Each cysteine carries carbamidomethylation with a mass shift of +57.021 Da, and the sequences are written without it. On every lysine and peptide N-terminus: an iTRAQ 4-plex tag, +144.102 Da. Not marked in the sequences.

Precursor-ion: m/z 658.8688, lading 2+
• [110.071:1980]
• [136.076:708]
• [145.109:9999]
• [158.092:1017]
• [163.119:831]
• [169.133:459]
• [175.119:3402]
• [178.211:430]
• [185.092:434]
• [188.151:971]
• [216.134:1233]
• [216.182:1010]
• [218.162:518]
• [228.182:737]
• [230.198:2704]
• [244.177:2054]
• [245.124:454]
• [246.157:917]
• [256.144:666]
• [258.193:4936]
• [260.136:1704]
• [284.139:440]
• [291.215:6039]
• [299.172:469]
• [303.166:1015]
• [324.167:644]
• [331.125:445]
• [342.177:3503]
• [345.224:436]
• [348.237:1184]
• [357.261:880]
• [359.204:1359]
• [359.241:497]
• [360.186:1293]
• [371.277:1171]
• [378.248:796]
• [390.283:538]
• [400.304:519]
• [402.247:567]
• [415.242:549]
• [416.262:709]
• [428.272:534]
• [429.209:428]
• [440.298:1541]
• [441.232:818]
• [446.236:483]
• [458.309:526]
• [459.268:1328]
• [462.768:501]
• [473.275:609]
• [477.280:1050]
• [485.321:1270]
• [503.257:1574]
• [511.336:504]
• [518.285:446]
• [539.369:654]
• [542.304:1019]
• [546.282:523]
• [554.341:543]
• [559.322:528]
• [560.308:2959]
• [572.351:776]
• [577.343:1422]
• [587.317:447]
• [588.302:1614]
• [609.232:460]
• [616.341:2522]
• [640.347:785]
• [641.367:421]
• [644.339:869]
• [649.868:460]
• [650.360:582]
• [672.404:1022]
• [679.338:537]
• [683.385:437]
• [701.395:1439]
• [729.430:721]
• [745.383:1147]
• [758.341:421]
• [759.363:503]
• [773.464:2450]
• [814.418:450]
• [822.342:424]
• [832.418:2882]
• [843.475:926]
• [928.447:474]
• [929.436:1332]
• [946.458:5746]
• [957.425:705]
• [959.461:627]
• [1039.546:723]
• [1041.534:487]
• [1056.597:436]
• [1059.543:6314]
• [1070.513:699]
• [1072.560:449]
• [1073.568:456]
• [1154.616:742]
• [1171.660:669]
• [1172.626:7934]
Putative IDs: {"LINSELGSPSR": "99%"}
Elemental formula: C53[13C]3H97N16[15N]O19
Precursor error: +1.0 ppm
Backbone bonds with an ion: 9 of 10
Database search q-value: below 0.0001
Precursor neutral mass: 1315.723 Da
Interpreted peaks:
145.109 → cleaved tag
158.092 → y1-NH3
175.119 → y1
230.198 → a1
245.124 → y2-NH3
258.193 → b1
331.125 → internal-NSE
342.177 → y3-NH3
359.204 → y3
371.277 → b2
429.209 → y4-NH3
446.236 → y4
485.321 → b3
503.257 → y5
554.341 → b4-H2O
572.351 → b4
616.341 → y6
649.868 → prec-H2O^2
650.360 → prec-NH3^2
683.385 → b5-H2O
701.395 → b5
745.383 → y7
832.418 → y8
928.447 → y9-H2O
929.436 → y9-NH3
946.458 → y9
1041.534 → y10-H2O
1059.543 → y10

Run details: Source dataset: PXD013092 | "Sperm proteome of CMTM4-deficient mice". Species sampled: Mus musculus. Conditions of this sample: material: sperm; itraq mix: Cmtm4 knockout and wild type. The proteins had been digested by trypsin. Instrument of acquisition: Q Exactive.